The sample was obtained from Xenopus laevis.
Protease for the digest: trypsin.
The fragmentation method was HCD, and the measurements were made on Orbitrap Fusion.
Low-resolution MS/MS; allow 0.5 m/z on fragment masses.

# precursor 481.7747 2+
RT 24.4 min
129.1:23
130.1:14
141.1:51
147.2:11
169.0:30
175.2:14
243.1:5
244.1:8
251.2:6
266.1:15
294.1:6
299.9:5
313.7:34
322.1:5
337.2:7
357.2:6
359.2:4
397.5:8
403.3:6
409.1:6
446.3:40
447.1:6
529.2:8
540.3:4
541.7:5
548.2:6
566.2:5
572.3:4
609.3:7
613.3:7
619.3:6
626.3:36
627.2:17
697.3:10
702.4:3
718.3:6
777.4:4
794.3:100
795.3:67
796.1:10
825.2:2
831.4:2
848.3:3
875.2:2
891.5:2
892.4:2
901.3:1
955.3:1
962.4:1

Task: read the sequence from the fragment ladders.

From precursor m/z 481.7747 and charge 2+, the neutral mass comes to 961.535 Da.

For the y series, read from the C-terminus and start from water plus a proton (19.018):
y1 175.2: +156.2 = R
y? 529.2: +354.0 = a gap that this step does not resolve
y? 626.3: +97.1 = P
y? 697.3: +71.0 = A
y? 794.3: +97.0 = P
y? 891.5: +97.2 = P
Between the last y ion and the whole peptide (MH+): 71.0 = A

b ions, from the N-terminus, starting at a proton (1.007):
b2 169.0: +168.0 = a gap (could be A + P, in either order)
b3 266.1: +97.1 = P
b4 337.2: +71.1 = A

These singly charged ions give only part of the sequence: APPAP[gap 354.0]R.

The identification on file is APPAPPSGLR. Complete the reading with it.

354.0 Da is PSGL, whose residues add up to 354.190.
Its calculated mass is 961.535 Da, and the precursor gives 961.535.

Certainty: 99%
Ions assigned:
175.2	y1
529.2	y5
626.3	y6
313.7	y6^2
697.3	y7
794.3	y8
397.5	y8^2
891.5	y9
446.3	y9^2
169.0	b2
266.1	b3
337.2	b4
609.3	y6-NH3
777.4	y8-NH3
141.1	a2
627.2	y6 isotope